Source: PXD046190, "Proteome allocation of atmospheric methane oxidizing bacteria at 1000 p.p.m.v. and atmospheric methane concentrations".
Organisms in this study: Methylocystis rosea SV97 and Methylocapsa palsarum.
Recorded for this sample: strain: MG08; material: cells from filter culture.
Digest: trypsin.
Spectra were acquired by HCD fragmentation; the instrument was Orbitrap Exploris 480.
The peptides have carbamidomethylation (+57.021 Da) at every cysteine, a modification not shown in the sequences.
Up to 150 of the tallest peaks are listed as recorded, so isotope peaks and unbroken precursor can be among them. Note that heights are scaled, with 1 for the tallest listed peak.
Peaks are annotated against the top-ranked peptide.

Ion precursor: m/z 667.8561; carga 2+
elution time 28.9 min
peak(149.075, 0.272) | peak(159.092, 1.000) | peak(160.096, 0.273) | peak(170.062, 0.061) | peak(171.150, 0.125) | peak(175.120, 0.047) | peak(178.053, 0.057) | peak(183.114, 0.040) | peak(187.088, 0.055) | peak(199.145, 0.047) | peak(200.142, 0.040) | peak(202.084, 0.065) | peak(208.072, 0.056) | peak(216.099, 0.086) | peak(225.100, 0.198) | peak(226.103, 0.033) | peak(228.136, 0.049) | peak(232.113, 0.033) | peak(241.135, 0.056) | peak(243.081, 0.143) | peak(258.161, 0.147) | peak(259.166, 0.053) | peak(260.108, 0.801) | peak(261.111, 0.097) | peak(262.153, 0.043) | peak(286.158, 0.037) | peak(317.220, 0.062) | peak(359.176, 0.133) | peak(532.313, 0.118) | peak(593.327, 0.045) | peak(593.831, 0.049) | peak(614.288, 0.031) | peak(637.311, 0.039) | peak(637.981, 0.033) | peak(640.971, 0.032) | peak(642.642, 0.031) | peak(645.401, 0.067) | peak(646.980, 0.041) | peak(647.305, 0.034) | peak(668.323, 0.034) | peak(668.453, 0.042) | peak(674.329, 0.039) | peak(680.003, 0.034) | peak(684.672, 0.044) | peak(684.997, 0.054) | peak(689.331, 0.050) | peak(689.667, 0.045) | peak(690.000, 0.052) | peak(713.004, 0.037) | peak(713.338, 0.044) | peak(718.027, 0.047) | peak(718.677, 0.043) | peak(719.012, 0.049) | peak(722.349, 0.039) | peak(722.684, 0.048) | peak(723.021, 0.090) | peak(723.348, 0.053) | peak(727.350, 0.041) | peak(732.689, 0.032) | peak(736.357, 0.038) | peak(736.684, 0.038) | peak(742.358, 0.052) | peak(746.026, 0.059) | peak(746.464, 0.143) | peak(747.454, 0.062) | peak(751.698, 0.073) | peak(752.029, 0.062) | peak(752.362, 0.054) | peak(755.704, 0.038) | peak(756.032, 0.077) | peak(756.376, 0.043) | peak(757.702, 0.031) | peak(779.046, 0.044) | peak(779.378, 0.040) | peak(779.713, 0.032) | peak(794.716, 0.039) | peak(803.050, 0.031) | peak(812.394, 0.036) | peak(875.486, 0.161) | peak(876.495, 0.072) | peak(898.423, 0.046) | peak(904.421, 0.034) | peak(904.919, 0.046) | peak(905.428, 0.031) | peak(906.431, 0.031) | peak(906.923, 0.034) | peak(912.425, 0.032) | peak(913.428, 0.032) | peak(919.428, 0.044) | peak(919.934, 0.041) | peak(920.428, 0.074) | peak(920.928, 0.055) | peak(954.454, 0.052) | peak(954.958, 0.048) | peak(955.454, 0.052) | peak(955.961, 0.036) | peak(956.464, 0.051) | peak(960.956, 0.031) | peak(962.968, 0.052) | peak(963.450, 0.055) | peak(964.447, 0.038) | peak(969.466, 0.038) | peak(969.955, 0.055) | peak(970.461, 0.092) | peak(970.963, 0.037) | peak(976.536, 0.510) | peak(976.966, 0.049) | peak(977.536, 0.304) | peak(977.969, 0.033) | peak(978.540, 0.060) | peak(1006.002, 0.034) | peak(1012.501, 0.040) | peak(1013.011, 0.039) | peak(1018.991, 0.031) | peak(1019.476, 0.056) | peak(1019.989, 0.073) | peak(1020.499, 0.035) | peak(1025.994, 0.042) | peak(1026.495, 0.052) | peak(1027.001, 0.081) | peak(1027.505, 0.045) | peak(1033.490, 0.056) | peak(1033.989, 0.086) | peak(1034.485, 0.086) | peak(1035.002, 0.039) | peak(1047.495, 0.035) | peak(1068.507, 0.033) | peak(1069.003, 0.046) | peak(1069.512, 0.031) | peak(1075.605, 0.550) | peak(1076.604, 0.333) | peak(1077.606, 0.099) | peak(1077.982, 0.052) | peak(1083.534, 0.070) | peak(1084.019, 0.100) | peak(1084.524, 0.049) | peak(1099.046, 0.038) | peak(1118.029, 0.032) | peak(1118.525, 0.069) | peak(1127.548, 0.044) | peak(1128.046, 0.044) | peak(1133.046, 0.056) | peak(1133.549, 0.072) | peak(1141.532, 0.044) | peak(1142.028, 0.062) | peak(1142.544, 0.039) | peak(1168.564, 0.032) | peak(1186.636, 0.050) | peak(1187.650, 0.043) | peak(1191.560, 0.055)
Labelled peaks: 232.11: a(2)+ | 243.08: b(2)-NH3+ | 260.11: b(2)+ | 261.11: b(2)+ M+1 | 317.22: y(3)+ | 359.18: b(3)+ | 532.31: y(5)+ | 593.33: y(11)-H2O++ | 593.83: y(11)-H2O++ M+1 | 645.40: y(6)+ | 875.49: y(8)+ | 876.50: y(8)+ M+1 | 976.54: y(9)+ | 977.54: y(9)+ M+1 | 978.54: y(9)+ M+2 | 1075.61: y(10)+ | 1076.60: y(10)+ M+1 | 1077.61: y(10)+ M+2 | 1186.64: y(11)-NH3+ | 1187.65: y(11)-NH3+ M+1
Leading candidate: MQVTETLSQGLK
Confidence in the match: almost certain
Monoisotopic mass: 1333.6912 Da; Mass error: +4.9 ppm; Matched intensity: 32%; Cleavages seen: 6 of 11; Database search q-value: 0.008; Organism: Methylocapsa palsarum; Precursor neutral mass: 1333.698 Da; Order taken from the database: M1-Q2, E5-T6, S8-Q9, G10-K12